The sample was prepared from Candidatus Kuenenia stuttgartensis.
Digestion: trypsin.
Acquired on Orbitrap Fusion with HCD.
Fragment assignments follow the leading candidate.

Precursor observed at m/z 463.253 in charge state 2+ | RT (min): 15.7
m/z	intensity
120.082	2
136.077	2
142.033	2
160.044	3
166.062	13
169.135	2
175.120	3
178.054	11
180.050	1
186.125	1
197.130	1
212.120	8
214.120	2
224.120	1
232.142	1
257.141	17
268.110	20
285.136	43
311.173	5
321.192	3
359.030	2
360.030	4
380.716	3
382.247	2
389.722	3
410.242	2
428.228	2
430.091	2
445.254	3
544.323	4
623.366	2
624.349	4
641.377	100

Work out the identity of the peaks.
175.120: y1 +R | 232.142: y2 +G | 445.254: y4 +NV | 544.323: y5 +V | 641.377: y6 +P | 321.192: y6++ | 389.722: y7++ +H | 285.136: b2 +FH | 428.228: y4-NH3 | 624.349: y6-NH3 | 257.141: a2 | 169.135: int PV-CO | 186.125: int VN-CO | 197.130: int PV | 214.120: int VN | 311.173: int PVN | 410.242: int PVNV | 120.082: F immonium

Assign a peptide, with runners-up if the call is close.
FHPVNVGR
Chance of being right: 99%

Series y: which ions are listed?
y1, y2, y4, y5, y6 and y7.